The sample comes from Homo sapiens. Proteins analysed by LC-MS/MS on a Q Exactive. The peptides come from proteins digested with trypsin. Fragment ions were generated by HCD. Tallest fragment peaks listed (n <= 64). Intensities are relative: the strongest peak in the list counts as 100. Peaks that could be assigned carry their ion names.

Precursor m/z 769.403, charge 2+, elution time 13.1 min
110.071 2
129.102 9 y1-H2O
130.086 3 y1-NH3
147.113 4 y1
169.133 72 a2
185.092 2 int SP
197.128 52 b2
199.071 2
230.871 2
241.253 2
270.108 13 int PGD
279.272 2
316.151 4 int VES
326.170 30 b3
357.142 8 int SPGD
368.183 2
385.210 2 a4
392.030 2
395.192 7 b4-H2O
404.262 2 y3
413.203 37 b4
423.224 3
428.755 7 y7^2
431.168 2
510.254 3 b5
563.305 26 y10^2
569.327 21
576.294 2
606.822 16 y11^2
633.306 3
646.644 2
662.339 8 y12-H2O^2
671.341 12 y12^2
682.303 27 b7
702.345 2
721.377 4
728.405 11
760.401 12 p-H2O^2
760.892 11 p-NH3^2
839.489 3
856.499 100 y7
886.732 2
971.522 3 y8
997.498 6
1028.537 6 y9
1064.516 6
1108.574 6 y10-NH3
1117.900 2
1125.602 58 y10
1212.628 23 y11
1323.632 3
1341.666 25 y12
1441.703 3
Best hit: PVESPGDPNQLTRK
Confidence: confident
Also possible: n/a
Share of listed intensity explained: 87%
Cleavages seen: 8 of 13
Organism: Homo sapiens